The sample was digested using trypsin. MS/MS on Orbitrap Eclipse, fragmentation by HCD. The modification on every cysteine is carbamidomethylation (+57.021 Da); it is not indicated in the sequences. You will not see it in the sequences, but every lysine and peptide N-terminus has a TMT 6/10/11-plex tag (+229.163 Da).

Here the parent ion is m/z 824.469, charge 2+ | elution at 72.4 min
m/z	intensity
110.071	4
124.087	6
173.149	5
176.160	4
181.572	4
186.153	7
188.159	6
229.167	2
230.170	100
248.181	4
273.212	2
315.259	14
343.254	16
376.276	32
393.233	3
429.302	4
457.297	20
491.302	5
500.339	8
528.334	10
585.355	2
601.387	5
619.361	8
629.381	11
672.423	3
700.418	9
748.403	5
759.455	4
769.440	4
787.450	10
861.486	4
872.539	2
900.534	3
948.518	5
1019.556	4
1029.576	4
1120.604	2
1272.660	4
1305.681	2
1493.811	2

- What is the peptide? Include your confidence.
  LNATASLEQDK
Confidence in the match: 99%

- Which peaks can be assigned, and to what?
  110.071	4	none
124.087	6	none
173.149	5	none
176.160	4	none
181.572	4	none
186.153	7	none
188.159	6	none
229.167	2	none
230.170	100	cleaved tag
248.181	4	none
273.212	2	none
315.259	14	a1
343.254	16	b1
376.276	32	y1
393.233	3	none
429.302	4	a2
457.297	20	b2
491.302	5	y2
500.339	8	a3
528.334	10	b3
585.355	2	none
601.387	5	a4
619.361	8	y3
629.381	11	b4
672.423	3	a5
700.418	9	b5
748.403	5	y4
759.455	4	a6
769.440	4	b6-H2O
787.450	10	b6
861.486	4	y5
872.539	2	a7
900.534	3	b7
948.518	5	y6
1019.556	4	y7
1029.576	4	b8
1120.604	2	y8
1272.660	4	b10
1305.681	2	y10
1493.811	2	none